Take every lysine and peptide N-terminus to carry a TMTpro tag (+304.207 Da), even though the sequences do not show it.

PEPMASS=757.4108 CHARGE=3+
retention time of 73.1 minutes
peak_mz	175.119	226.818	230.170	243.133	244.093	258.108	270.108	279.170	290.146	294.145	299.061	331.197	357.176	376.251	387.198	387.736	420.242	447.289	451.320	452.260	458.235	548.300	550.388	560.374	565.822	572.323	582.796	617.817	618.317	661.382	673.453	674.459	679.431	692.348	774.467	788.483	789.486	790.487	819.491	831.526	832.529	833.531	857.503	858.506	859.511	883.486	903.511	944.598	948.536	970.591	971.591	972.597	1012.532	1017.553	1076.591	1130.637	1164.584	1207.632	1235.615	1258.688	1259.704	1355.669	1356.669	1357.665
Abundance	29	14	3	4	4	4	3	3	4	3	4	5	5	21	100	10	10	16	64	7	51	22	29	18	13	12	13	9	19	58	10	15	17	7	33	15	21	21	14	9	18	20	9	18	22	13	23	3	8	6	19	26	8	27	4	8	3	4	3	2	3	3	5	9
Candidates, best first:
  DQLLENLQEGM[Oxidation]EVK	secure
PTMs: oxidation on M11 | Error: -0.7 ppm | Backbone bonds with an ion: 12 of 13 | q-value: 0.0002 | Neutral mass: 2269.211 Da | Order taken from the database: G10-M11
Fragment annotation: 451.320 y1, 661.382 b3, 774.467 b4, 550.388 y2, 1017.553 b6, 903.511 b5, 548.300 b2, 679.431 y3, 819.491 y5-CH4SO, 883.486 y5, 420.242 b1, 1012.532 y6, 948.536 y6-CH4SO, 1130.637 b7, 357.176 LEN internal, 1076.591 y7-CH4SO, 1258.688 b8

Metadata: The protease here was trypsin. Note that the instrument was Orbitrap Fusion Lumos.